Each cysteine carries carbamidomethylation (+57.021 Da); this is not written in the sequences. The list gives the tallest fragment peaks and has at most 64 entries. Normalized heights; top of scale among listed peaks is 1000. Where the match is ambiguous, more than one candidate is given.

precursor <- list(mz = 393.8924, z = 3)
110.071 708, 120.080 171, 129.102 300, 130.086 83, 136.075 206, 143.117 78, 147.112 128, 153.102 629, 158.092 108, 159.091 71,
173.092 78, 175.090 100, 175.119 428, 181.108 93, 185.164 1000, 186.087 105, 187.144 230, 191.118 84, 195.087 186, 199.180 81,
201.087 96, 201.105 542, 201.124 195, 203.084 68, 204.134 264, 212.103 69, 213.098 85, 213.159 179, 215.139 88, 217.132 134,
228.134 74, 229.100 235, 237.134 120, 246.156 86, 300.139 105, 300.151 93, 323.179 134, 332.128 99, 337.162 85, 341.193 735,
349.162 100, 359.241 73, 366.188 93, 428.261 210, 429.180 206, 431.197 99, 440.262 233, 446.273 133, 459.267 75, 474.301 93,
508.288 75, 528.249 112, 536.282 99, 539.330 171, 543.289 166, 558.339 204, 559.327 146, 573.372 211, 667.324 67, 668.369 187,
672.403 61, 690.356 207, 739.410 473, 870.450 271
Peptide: LVPMAEVVHGK, probability 99%
Modified residues: none
Calculated mass: 1178.6482 Da
Share of listed intensity explained: 44%
Bonds covered: 9 of 10
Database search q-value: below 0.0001
From protein: Apolipoprotein A-IV (APOA4, A0A6J2C0Z8)
Location: 267-277
Protein's organism: Zalophus californianus
Marked peaks:
| m/z | ion |
|---|---|
| 185.164 | a(2) |
| 341.193 | y(3) |
| 110.071 | Imm-H |
| 739.410 | y(7) |
| 129.102 | y(1)-H2O |
| 870.450 | y(8) |
| 204.134 | y(2) |
| 440.262 | y(4) |
| 429.180 | int. PMAE |
| 668.369 | y(6) |
| 213.159 | b(2) |
| 539.330 | y(5) |
| 147.112 | y(1) |
| 528.249 | int. PMAEV |
| 300.139 | int. PMA |
| 332.128 | int. MAE |
| 431.197 | int. MAEV |
| 130.086 | y(1)-NH3 |

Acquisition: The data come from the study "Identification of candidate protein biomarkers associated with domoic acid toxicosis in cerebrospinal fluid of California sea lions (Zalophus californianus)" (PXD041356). The origin of the sample is Zalophus californianus. Proteomics of cerebrospinal fluid from stranded California sea lions to find candidate biomarkers of domoic acid toxicosis. Animals were grouped as acute toxicosis (n=8), chronic toxicosis (n=19) or no toxicosis (n=13), with 40 post-mortem CSF samples analysed label-free. Experimental condition: material: cerebrospinal fluid; setting: stranded animals in rehabilitation, collected post-mortem. Digestion protease: trypsin. MS/MS acquired on Orbitrap Fusion Lumos.